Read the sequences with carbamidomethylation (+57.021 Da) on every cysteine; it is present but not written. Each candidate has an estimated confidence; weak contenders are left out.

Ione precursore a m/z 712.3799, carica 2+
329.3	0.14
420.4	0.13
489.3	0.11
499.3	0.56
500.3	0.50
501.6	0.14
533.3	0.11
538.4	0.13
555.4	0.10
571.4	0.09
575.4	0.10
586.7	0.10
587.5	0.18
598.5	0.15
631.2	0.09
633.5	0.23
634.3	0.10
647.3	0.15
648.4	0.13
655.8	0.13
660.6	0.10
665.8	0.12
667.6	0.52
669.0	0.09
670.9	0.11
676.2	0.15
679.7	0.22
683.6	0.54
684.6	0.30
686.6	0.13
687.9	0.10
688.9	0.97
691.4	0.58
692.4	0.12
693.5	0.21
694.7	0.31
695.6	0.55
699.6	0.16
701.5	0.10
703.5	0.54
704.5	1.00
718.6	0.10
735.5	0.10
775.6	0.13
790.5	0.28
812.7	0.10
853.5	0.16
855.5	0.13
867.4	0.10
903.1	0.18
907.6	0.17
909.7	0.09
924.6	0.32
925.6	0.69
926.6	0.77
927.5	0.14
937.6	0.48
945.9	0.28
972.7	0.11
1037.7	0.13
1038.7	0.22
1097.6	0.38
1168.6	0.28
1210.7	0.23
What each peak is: 499.3 = b5 | 571.4 = y6 | 703.5 = p-H2O²⁺ | 853.5 = b9 | 907.6 = b10-NH3 or y10-H2O | 924.6 = b10 | 925.6 = y10 | 1037.7 = b11 | 1038.7 = y11
Peptide call: KADALPEGAALN[+0.9840]GPV
Reliability: 0.40
Close rivals: n/a
Neutral mass: 1422.745 Da

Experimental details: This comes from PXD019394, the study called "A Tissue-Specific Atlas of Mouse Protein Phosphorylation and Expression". Sample species: Mus musculus. The sample: run type: fraction series; material: brain; extract: whole proteome, in-gel tryptic digest; fraction: 4. The proteins had been digested by trypsin. Instrument: LTQ Orbitrap, CID. Fragments were measured at unit resolution, so match them within 0.5 m/z.